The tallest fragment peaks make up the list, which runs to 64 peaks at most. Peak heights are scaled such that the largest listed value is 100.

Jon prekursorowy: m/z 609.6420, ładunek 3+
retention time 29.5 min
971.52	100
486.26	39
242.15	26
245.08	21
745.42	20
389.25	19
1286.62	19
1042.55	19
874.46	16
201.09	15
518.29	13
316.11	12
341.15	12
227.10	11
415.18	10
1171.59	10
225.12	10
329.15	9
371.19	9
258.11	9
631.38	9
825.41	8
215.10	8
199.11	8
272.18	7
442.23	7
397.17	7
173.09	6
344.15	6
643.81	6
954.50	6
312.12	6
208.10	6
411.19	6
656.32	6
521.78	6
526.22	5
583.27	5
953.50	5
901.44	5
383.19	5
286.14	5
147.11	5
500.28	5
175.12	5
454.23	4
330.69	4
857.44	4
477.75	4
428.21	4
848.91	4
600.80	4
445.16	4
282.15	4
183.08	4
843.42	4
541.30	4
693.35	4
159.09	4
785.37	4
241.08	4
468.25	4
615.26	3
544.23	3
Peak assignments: 147.11 -> y1, 389.25 -> y4, 518.29 -> y5, 631.38 -> y6, 745.42 -> y7, 874.46 -> y8, 971.52 -> y9, 486.26 -> y9²⁺, 1042.55 -> y10, 521.78 -> y10²⁺, 1171.59 -> y11, 1286.62 -> y12, 643.81 -> y12²⁺, 693.35 -> y13²⁺, 242.15 -> b2, 371.19 -> b3, 442.23 -> b4, 541.30 -> b5, 656.32 -> b6, 785.37 -> b7, 500.28 -> y5-H2O, 857.44 -> y8-NH3, 953.50 -> y9-H2O, 954.50 -> y9-NH3, 477.75 -> y9-NH3²⁺, 848.91 -> y16-NH3²⁺, 225.12 -> b2-NH3, 173.09 -> internal EA-CO, 183.08 -> internal EA-H2O, 199.11 -> internal PE-CO, 201.09 -> internal EA, 215.10 -> internal VD, 227.10 -> internal PE, 245.08 -> internal DE, 258.11 -> internal QE, 286.14 -> internal AVD, 316.11 -> internal DEA, 329.15 -> internal QEA, 341.15 -> internal PEN, 344.15 -> internal VDE, 415.18 -> internal EAVD, 428.21 -> internal QEAV, 454.23 -> internal PENL, 583.27 -> internal PENLE
Candidate sequences:
* IQEAVDEAPENLEGGKK, 99%
Modified residues: none | Chemical formula: C77H127N21O30 | Theoretical neutral mass: 1825.9058 Da | Intensity explained: 84% | Cleavages seen: 13 of 16 | Source protein: Pectinesterase (BVRB_1g020730, A0A0J8BEJ9) | Taxon: Beta vulgaris | Precursor neutral mass: 1825.904 Da

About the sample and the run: The protein sample was treated with trypsin for digestion. Peptides were fragmented with HCD and the spectra were recorded on Orbitrap Fusion.